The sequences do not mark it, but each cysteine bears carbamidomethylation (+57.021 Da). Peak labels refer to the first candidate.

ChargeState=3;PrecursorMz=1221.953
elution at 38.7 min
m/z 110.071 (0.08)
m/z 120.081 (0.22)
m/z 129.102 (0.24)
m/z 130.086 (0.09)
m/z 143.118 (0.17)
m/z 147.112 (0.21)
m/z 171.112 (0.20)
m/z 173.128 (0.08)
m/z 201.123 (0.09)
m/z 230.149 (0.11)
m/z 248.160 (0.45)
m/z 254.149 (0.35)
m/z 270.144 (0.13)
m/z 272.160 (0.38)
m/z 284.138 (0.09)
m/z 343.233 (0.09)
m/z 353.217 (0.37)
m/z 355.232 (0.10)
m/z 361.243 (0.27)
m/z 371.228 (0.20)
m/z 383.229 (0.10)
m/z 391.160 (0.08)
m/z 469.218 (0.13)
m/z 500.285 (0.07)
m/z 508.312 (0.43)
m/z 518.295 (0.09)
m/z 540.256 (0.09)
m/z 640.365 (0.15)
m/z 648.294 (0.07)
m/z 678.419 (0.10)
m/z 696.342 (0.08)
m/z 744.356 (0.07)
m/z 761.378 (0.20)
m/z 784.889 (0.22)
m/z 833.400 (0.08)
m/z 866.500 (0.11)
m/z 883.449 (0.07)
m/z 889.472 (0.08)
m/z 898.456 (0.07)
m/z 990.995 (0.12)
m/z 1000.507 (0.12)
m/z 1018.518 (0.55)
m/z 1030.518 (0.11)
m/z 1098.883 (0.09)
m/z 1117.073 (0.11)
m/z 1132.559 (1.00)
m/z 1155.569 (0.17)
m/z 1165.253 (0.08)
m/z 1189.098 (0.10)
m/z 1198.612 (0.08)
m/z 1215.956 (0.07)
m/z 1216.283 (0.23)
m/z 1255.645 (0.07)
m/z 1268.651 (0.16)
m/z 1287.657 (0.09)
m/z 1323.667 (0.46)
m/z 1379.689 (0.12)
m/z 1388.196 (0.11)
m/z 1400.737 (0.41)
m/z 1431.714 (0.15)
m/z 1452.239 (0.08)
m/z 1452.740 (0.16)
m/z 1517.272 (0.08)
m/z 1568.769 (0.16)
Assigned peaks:
y1 +K: 147.112
y2 +T: 248.160
y3 +L: 361.243
y4 +F: 508.312
y6 +GI: 678.419
y8 +ST: 866.500
y10 +CE: 1155.569
y11 +I: 1268.651
y12 +Y: 1431.714
y13 +H: 1568.769
y13++: 784.889
y16++ +AGV: 898.456
y18++ +GQ: 990.995
y20++ +PW: 1132.559
y21++ +I: 1189.098
y24++ +PTA: 1323.667
y25++ +E: 1388.196
y26++ +K: 1452.239
y31+++: 1165.253
b2 +AV: 171.112
b3 +T: 272.160
b4 +V: 371.228
b5 +F: 518.295
b7 +NE: 761.378
b8 +K: 889.472
b9 +E: 1018.518
b12 +PTA: 1287.657
b13 +I: 1400.737
b21++: 1117.073
b22++ +Y: 1198.612
y1-H2O: 129.102
y1-NH3: 130.086
y2-H2O: 230.149
y3-H2O: 343.233
y25-NH3++: 1379.689
b3-H2O: 254.149
b4-H2O: 353.217
b5-H2O: 500.285
b7-NH3: 744.356
b9-H2O: 1000.507
a2: 143.118
precursor-H2O+++: 1215.956
precursor-NH3+++: 1216.283
internal VT-CO: 173.128
internal VT: 201.123
internal PTA: 270.144
internal PW: 284.138
internal PTAI: 383.229
internal FNE: 391.160
internal PWGQ: 469.218
internal PWGQA: 540.256
H immonium: 110.071
F immonium: 120.081
y26++ iso1: 1452.740
Possible identities:
- AVTVFNEKEPTAIPWGQAGVHYICESTGIFLTK, 99%
Mods: only the fixed ones
Chemical formula: C168H255N41O49S
Calculated monoisotopic mass: 3662.8443 Da
Intensity explained: 92%
Bonds covered: 21 of 32
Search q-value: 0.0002
Observed mass: 3662.837 Da

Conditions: Sampled organism(s): Toxoplasma gondii RH. The study sought to identify conoid-associated proteins in Toxoplasma gondii tachyzoites by proximity biotinylation (BioID). Three apical bait proteins (SAS6L, RNG2, MORN3) were fused to the biotin ligase BirA*, and streptavidin-enriched proteins were compared with those from the untagged parental line by label-free spectral counting. About 2 billion tachyzoites given 150 µM biotin for 24 h, lysed in RIPA, streptavidin magnetic bead enrichment, on-bead trypsin digestion, C18 desalting; nano-UPLC C18 30-min gradient, Q Exactive DDA top-20 HCD, positive mode. Conditions of this sample: strain: RH Δku80 TATi; material: tachyzoites; treatment: biotin; dose: 150 µM; time: 24 h; medium: ED1 medium in human foreskin fibroblasts; extract: streptavidin pulldown. The protease here was trypsin. The instrument was Q Exactive.